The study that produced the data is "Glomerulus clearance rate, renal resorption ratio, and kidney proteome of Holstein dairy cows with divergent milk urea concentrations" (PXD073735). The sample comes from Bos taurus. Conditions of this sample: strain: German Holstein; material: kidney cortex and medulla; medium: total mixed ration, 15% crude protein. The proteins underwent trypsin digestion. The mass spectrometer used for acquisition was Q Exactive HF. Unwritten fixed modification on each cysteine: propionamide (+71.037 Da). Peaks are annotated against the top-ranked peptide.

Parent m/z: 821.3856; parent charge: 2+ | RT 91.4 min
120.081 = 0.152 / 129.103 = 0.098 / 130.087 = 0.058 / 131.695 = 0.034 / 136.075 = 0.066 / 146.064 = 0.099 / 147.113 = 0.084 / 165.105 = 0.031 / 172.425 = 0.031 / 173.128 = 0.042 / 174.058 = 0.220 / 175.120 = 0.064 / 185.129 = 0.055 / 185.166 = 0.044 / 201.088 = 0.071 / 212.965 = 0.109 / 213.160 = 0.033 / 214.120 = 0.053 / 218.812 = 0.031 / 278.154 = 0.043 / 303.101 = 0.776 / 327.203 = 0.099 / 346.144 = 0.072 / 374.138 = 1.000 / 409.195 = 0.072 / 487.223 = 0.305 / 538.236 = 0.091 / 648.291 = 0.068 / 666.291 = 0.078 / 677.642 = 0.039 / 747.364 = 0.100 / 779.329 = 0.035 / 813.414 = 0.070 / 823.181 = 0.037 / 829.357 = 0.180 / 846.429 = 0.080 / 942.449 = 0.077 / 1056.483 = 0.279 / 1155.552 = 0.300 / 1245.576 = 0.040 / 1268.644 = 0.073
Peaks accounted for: y(1) (147.113); y(2) (278.154); y(3) (409.195); y(4) (538.236); y(5) (666.291); y(6) (829.357); y(7) (942.449); y(8) (1056.483); y(9) (1155.552); y(10) (1268.644); b(1) (174.058); b(2) (303.101); b(3) (374.138); b(4) (487.223); b(7) (813.414); y(1)-H2O (129.103); y(1)-NH3 (130.087); y(5)-H2O (648.291); a(1) (146.064); a(3) (346.144); int(AI) (185.129); int(IV-CO) (185.166); int(EA) (201.088); int(IV) (213.160); int(VN) (214.120); int(IVN) (327.203); imm(Y) (136.075)
Suggested sequence: [Acetyl]-MEAIVNLYQEMMK (prob. 99%)
Modifications: acetylation on the N-terminus | Calculated monoisotopic mass: 1640.7612 Da | Error: -2.8 ppm | Matched intensity: 84% | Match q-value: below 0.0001 | Taxon: Bos taurus | Neutral mass: 1640.757 Da